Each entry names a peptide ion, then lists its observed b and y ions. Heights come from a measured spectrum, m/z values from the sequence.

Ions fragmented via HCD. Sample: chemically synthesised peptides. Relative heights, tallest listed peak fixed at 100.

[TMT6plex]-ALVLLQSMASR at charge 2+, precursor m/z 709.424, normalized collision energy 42
175.119, 54% y1
262.151, 10% y2
301.207, 100% b1
333.188, 9% y3
414.291, 89% b2
464.229, 9% y4
513.360, 84% b3
551.261, 13% y5
626.444, 94% b4
679.319, 12% y6
739.528, 36% b5
792.403, 18% y7
867.586, 12% b6
905.487, 24% y8
954.619, 9% b7
1004.556, 16% y9
1117.640, 16% y10
1156.696, 1% b9

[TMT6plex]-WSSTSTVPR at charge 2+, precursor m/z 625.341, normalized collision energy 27
175.119, 49% y1
272.172, 92% y2
371.240, 15% y3
416.250, 100% b1
472.288, 4% y4
503.282, 23% b2
590.314, 11% b3
660.367, 9% y6
691.361, 9% b4
747.400, 17% y7
778.393, 6% b5
834.432, 53% y8
879.441, 30% b6
978.509, 57% b7
1075.562, 4% b8

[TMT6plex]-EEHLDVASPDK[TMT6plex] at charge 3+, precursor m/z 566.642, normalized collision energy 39
294.681, 16% y3++
313.161, 31% b3++
338.197, 2% y4++
359.213, 3% b1
369.703, 7% b4++
376.276, 21% y1
427.216, 100% b5++
476.750, 7% b6++
488.255, 8% b2
491.303, 7% y2
512.269, 3% b7++
588.355, 14% y3
625.314, 9% b3
675.387, 6% y4
746.425, 4% y5
853.425, 3% b5